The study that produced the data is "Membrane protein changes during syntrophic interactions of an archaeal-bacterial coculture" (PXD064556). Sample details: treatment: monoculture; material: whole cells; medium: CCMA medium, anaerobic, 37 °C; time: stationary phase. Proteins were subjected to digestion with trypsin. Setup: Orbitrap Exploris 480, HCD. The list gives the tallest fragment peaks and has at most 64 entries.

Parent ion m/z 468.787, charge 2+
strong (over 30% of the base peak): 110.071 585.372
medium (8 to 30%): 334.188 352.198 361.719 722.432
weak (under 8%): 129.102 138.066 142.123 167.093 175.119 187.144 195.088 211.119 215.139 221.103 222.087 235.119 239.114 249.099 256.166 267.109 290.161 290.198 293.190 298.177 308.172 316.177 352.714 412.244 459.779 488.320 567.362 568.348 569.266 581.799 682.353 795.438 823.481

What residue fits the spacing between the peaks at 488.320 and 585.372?
Spacing 97.052 -> proline (P), residue mass 97.053.

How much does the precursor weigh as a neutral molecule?
935.559 Da, found by subtracting 1.00728 from the m/z and multiplying the difference by 2.

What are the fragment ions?
imm H	110.071
y1+	175.119
a2+	187.144
TH-CO internal	211.119
b2+	215.139
TH-H2O internal	221.103
HP internal	235.119
TH internal	239.114
y5++	293.190
PTV internal	298.177
b3-H2O+	334.188
b3+	352.198
y6-H2O++	352.714
y6++	361.719
y7++	412.244
precursor-H2O++	459.779
y4+	488.320
y5-H2O+	567.362
y5-NH3+	568.348
y5+	585.372
y6+	722.432
y7+	823.481

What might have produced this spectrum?
ITHPTVLR
Assignment confidence: confident
Could also be: nothing close

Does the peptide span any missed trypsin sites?
No.

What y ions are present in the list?
y1, y4, y5, y6 and y7.

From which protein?
Endoglucanase (MMP1116, Q6LY75, Methanococcus maripaludis), residues 266 to 273.